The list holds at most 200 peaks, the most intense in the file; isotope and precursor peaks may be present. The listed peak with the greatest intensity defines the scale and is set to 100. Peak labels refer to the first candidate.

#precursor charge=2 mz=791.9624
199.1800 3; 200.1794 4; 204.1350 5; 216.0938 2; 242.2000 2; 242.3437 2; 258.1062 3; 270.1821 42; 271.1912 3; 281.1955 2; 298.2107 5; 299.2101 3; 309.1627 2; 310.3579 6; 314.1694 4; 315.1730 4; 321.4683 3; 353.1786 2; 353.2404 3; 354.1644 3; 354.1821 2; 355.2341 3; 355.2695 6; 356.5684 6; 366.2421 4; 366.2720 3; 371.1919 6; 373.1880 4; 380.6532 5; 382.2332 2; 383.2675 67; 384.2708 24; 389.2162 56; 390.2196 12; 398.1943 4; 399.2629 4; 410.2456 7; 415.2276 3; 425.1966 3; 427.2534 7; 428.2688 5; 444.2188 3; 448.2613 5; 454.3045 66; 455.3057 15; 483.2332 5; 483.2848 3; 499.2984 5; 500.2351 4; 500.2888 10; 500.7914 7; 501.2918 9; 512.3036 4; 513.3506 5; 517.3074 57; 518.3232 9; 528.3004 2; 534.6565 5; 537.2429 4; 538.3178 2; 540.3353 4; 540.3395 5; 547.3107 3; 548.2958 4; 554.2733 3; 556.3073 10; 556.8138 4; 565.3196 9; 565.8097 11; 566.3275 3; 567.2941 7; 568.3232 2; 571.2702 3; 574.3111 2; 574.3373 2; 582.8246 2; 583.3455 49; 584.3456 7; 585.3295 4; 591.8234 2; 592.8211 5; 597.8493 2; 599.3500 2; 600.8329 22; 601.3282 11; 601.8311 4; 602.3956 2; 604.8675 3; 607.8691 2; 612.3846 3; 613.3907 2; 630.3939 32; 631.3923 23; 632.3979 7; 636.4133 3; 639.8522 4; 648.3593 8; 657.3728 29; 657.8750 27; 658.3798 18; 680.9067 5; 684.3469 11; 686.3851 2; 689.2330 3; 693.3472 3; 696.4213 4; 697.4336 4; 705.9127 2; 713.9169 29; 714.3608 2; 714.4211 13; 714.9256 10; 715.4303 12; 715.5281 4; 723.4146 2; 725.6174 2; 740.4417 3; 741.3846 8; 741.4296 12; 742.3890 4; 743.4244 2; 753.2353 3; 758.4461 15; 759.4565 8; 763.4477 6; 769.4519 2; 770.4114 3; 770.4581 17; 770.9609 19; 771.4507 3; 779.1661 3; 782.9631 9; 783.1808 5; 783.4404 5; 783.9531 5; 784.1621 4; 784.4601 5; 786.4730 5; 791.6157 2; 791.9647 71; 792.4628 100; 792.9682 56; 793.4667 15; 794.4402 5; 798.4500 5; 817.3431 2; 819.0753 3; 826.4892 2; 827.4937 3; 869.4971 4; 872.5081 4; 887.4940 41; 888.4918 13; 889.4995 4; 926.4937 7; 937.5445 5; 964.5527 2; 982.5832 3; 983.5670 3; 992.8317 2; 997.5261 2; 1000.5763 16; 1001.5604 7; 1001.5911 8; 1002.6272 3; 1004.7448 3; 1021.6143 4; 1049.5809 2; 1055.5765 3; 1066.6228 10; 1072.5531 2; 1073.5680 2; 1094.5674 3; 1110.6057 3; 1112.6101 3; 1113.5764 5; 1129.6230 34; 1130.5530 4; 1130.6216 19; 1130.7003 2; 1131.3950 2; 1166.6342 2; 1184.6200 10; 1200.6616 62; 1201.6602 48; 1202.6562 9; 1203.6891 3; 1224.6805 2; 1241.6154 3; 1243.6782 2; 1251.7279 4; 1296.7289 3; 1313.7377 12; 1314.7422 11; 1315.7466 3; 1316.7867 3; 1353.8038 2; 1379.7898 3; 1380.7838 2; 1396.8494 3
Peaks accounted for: 204.1350 [y2+], 389.2162 [y4+], 517.3074 [y5+], 630.3939 [y6+], 758.4461 [y7+], 887.4940 [y8+], 1000.5763 [y9+], 1129.6230 [y10+], 565.3196 [y10++], 1200.6616 [y11+], 600.8329 [y11++], 1313.7377 [y12+], 657.3728 [y12++], 713.9169 [y13++], 270.1821 [b2+], 383.2675 [b3+], 454.3045 [b4+], 583.3455 [b5+], 696.4213 [b6+], 1066.6228 [b9+], 597.8493 [b10++], 1251.7279 [b11+], 1379.7898 [b12+], 500.2888 [y5-NH3+], 741.4296 [y7-NH3+], 869.4971 [y8-H2O+], 982.5832 [y9-H2O+], 983.5670 [y9-NH3+], 1112.6101 [y10-NH3+], 556.3073 [y10-H2O++], 591.8234 [y11-H2O++], 1296.7289 [y12-NH3+], 648.3593 [y12-H2O++], 1049.5809 [b9-NH3+], 355.2695 [a3+], 782.9631 [p-H2O++], 783.4404 [p-NH3++], 791.9647 [p++], 258.1062 [internal EQ], 298.2107 [internal LLA], 299.2101 [internal LKG], 314.1694 [internal LAE], 371.1919 [internal LEQ], 427.2534 [internal LLAE], 500.2351 [internal ELEQ], 384.2708 [b3+ M+1], 390.2196 [y4+ M+1], 455.3057 [b4+ M+1], 556.8138 [y10-H2O++ M+1], 584.3456 [b5+ M+1], 631.3923 [y6+ M+1], 632.3979 [y6+ M+2], 657.8750 [y12++ M+1], 658.3798 [y12++ M+2], 714.4211 [y13++ M+1], 714.9256 [y13++ M+2], 715.4303 [y13++ M+3], 792.4628 [p++ M+1], 792.9682 [p++ M+2], 793.4667 [p++ M+3], 888.4918 [y8+ M+1], 889.4995 [y8+ M+2], 1130.6216 [y10+ M+1], 1201.6602 [y11+ M+1], 1202.6562 [y11+ M+2], 1314.7422 [y12+ M+1], 1315.7466 [y12+ M+2], 1380.7838 [b12+ M+1]
Shortlist:
1) (carb)-ILLAELEQLKGQGK (90%)
Mods: carbamylation on the N-terminus; Precursor mass error: +0.8 ppm; Intensity explained: 71%; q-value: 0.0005

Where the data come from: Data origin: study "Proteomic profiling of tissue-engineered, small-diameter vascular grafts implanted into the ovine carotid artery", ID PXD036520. Sampled organism(s): Ovis aries. Protease: trypsin. What were the spectra measured on? timsTOF Pro.